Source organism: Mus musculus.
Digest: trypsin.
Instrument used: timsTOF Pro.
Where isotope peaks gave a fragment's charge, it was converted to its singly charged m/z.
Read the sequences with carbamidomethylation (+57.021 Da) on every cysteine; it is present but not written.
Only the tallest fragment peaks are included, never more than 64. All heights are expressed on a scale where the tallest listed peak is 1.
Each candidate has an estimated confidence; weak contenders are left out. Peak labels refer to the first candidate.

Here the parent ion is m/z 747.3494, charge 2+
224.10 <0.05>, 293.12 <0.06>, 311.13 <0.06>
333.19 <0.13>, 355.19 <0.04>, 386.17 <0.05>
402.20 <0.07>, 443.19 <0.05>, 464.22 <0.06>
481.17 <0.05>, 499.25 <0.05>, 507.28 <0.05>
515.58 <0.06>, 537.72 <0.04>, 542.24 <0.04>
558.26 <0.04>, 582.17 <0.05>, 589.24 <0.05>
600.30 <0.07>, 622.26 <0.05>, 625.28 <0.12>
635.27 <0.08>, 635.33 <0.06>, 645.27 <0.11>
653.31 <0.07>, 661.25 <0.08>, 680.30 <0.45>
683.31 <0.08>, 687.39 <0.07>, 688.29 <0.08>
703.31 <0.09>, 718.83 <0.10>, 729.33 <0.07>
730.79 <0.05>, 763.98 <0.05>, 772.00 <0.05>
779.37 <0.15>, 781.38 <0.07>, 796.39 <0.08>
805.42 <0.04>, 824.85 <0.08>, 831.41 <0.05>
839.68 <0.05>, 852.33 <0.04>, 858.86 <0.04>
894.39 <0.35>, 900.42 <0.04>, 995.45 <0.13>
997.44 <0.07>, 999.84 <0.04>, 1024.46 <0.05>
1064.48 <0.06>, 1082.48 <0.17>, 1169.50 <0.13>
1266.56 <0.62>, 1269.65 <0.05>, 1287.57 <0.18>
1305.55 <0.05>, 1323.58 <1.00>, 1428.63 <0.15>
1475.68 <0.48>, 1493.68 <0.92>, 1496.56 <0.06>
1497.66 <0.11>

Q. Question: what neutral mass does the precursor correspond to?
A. By the relation M = (m/z − 1.00728) × 2, M is 1492.684 Da.

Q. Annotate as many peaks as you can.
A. 333.19 = y3; 680.30 = y6; 779.37 = y7; 894.39 = y8; 995.45 = y9; 1082.48 = y10; 1169.50 = y11; 1266.56 = y12; 1323.58 = y13; 718.83 = y14^2; 499.25 = b6; 600.30 = b7; 1064.48 = y10-H2O; 625.28 = y12-NH3^2; 1305.55 = y13-H2O; 796.39 = b9-H2O; 1493.68 = precursor

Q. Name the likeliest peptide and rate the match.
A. GIGPSSTDVSEMGTR
Confidence: almost certain, 99%

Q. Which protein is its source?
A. Fibrous sheath-interacting protein 2 (Fsip2, A2ARZ3), residues 6667 to 6681.

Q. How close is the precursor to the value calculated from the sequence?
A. The expected m/z is 747.3487, making the error +1.0 ppm.

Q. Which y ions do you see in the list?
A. y3, y6, y7, y8, y9, y10, y11, y12, y13 and y14.